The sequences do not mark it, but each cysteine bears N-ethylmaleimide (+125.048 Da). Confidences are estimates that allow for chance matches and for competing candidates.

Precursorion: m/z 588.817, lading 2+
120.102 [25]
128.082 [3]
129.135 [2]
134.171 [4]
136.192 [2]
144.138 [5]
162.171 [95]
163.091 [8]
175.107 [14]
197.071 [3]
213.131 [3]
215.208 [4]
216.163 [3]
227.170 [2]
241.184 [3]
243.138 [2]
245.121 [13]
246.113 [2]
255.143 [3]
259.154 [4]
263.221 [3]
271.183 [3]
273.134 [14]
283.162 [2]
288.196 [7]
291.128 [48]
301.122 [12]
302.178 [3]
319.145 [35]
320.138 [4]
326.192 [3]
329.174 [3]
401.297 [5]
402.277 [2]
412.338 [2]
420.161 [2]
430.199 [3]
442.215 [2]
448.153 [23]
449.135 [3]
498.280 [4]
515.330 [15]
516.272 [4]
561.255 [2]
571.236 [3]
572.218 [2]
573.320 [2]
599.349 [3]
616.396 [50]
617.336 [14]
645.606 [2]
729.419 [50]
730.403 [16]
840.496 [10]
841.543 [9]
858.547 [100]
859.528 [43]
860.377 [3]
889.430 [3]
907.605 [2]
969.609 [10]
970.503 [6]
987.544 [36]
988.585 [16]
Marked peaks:
| m/z | ion |
|---|---|
| 515.330 | y4 |
| 987.544 | y8 |
| 561.255 | b4 |
| 889.430 | b7 +TNL |
| 599.349 | y5-NH3 |
| 840.496 | y7-H2O |
| 970.503 | y8-NH3 |
| 301.122 | b2-H2O |
| 291.128 | a2 |
Top candidate: (+42.01)-FEELTNLIR, 75%

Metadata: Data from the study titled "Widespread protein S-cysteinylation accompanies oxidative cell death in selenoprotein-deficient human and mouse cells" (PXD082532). The study covers Homo sapiens and Mus musculus. The sample: extract: in-gel tryptic digest. Enzyme: trypsin. Precursors were fragmented using HCD; instrument: Orbitrap Fusion Lumos.